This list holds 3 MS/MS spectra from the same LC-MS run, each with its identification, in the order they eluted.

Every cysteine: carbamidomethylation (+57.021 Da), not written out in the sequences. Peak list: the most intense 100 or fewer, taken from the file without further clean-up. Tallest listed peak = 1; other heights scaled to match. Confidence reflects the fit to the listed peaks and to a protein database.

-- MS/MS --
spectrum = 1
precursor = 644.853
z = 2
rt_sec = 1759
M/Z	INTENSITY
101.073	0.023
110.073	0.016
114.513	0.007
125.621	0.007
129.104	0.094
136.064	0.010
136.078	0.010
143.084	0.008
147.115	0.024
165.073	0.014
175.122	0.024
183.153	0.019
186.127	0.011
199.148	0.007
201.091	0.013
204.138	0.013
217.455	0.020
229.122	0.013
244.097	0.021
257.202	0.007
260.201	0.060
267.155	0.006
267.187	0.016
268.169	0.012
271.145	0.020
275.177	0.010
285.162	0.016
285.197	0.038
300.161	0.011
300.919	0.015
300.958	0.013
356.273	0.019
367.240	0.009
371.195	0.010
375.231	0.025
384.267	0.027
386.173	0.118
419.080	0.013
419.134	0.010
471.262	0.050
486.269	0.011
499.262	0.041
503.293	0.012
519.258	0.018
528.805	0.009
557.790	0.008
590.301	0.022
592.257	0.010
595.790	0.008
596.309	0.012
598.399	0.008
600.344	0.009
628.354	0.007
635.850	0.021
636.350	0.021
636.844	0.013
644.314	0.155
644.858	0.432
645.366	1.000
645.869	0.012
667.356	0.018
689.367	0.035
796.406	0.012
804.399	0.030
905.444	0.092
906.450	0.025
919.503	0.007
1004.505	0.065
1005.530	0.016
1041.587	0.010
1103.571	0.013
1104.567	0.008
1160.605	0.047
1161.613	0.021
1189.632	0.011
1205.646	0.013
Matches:
1. KGVVTDVASQER (90%)
Chemical formula: C53H93N17O20
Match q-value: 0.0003
Observed mass: 1287.691 Da
Peaks accounted for: 175.122 is y1, 519.258 is y4, 590.301 is y5, 689.367 is y6, 804.399 is y7, 905.444 is y8, 1004.505 is y9, 1103.571 is y10, 1160.605 is y11, 186.127 is b2, 285.197 is b3, 384.267 is b4, 600.344 is b6, 557.790 is b11++, 267.187 is b3-H2O, 268.169 is b3-NH3, 367.240 is b4-NH3, 257.202 is a3, 356.273 is a4, 635.850 is prec-H2O++, 644.858 is prec++, 101.073 is immonium Q, 636.350 is prec-H2O++ M+1, 906.450 is y8 M+1, 1104.567 is y10 M+1, 1161.613 is y11 M+1

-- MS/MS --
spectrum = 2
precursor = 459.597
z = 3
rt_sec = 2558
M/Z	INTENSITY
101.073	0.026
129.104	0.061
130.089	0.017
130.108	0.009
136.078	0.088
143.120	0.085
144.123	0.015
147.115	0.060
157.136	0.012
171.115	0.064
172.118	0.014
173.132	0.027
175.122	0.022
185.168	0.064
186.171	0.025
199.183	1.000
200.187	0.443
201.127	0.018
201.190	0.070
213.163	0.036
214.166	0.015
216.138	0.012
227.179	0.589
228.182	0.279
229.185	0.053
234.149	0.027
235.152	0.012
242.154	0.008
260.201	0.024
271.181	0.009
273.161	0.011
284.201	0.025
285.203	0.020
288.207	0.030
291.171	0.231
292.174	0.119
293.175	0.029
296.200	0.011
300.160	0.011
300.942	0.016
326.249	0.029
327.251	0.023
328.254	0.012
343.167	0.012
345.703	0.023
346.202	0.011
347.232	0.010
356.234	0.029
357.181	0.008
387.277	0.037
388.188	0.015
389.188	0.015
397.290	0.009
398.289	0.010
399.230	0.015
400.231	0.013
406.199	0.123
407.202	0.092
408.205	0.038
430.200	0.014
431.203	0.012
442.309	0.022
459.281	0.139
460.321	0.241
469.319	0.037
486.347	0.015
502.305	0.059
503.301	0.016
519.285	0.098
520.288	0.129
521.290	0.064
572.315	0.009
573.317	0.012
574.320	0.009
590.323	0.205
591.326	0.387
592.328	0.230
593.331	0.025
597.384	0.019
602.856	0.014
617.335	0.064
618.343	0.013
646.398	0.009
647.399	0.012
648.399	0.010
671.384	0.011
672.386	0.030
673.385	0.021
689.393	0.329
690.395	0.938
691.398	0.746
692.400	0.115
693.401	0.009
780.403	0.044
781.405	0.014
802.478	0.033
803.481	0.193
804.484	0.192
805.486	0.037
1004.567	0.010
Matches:
1. KQVLQYDDVLR (90%)
Chemical formula: C61H101N17O19
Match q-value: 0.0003
Source protein: Protein translocase subunit SecA (secA, A0A2X0R1Y7)
Observed mass: 1375.769 Da
Peaks accounted for: 175.122 is y1, 288.207 is y2, 387.277 is y3, 502.305 is y4, 617.335 is y5, 780.403 is y6, 356.234 is b3, 469.319 is b4, 597.384 is b5, 271.181 is y2-NH3, 101.073 is immonium Q, 136.078 is immonium Y, 618.343 is y5 M+1, 781.405 is y6 M+1
Probably mixed in: ILVAIDGSK (2+), giving 147.115 is y1, 227.179 is b2, 234.149 is y2, 291.171 is y3, 326.249 is b3, 406.199 is y4, 519.285 is y5, 590.323 is y6, 689.393 is y7, 802.478 is y8

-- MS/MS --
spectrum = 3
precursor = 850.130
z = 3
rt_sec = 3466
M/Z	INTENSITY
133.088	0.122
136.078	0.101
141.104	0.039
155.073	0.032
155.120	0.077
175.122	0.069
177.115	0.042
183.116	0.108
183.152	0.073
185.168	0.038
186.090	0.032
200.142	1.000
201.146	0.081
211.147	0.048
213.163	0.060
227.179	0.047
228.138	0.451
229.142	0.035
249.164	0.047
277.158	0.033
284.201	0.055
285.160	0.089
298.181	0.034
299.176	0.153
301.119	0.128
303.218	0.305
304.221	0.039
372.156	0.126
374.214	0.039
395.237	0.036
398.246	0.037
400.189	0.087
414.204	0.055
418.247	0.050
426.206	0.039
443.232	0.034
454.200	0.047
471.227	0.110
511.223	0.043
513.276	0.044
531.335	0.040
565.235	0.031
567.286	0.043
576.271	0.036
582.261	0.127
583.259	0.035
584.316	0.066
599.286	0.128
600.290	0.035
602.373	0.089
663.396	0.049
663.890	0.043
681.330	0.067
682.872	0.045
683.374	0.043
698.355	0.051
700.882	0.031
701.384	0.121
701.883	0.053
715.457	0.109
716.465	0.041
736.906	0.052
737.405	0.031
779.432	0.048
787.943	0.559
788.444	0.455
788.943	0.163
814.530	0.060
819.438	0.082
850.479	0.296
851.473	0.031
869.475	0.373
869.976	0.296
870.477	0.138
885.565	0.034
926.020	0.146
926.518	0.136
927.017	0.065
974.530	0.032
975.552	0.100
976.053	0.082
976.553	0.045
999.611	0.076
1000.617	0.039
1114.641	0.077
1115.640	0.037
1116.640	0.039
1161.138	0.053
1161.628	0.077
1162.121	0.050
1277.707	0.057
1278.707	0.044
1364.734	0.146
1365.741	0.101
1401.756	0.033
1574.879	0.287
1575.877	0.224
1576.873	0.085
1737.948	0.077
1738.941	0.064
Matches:
1. NIADNAVIYPISYDNAVLALDKR (99%)
Chemical formula: C114H182N30O36
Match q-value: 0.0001
Observed mass: 2547.368 Da
Peaks accounted for: 175.122 is y1, 303.218 is y2, 418.247 is y3, 531.335 is y4, 602.373 is y5, 715.457 is y6, 814.530 is y7, 885.565 is y8, 999.611 is y9, 1114.641 is y10, 1277.707 is y11, 1364.734 is y12, 682.872 is y12++, 1574.879 is y14, 787.943 is y14++, 1737.948 is y15, 869.475 is y15++, 926.020 is y16++, 975.552 is y17++, 1161.138 is y21++, 228.138 is b2, 299.176 is b3, 414.204 is b4, 599.286 is b6, 698.355 is b7, 779.432 is y14-NH3++, 511.223 is b5-NH3, 582.261 is b6-NH3, 681.330 is b7-NH3, 200.142 is a2, 183.152 is PI-CO internal, 185.168 is VI-CO internal, 186.090 is NA internal, 211.147 is PI internal, 213.163 is VI internal, 249.164 is IY-CO internal, 277.158 is IY internal, 284.201 is AVI internal, 285.160 is NAV internal, 298.181 is PIS internal, 301.119 is ADN internal, 372.156 is ADNA internal, 374.214 is IYP internal, 398.246 is NAVI internal, 400.189 is DNAV internal, 576.271 is PISYD internal, 136.078 is immonium Y, 201.146 is a2 M+1, 229.142 is b2 M+1, 304.221 is y2 M+1, 583.259 is b6-NH3 M+1, 600.290 is b6 M+1, 683.374 is y12++ M+1, 716.465 is y6 M+1, 788.444 is y14++ M+1, 788.943 is y14++ M+2, 869.976 is y15++ M+1, 870.477 is y15++ M+2, 926.518 is y16++ M+1, 927.017 is y16++ M+2, 976.053 is y17++ M+1, 976.553 is y17++ M+2, 1000.617 is y9 M+1, 1115.640 is y10 M+1, 1116.640 is y10 M+2, 1278.707 is y11 M+1, 1365.741 is y12 M+1, 1575.877 is y14 M+1, 1576.873 is y14 M+2, 1738.941 is y15 M+1

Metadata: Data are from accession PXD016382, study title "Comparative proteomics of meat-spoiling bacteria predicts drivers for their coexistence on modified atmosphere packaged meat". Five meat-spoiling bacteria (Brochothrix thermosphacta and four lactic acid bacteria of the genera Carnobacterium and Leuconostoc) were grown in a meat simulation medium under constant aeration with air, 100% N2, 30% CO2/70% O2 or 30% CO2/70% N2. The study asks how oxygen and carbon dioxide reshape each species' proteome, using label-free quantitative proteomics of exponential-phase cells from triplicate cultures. Sample details: material: bacterial cells; medium: meat simulation medium; time: exponential growth phase. Enzymatic digestion was performed using trypsin. Tandem mass spectra were obtained on Q Exactive HF-X by means of HCD fragmentation.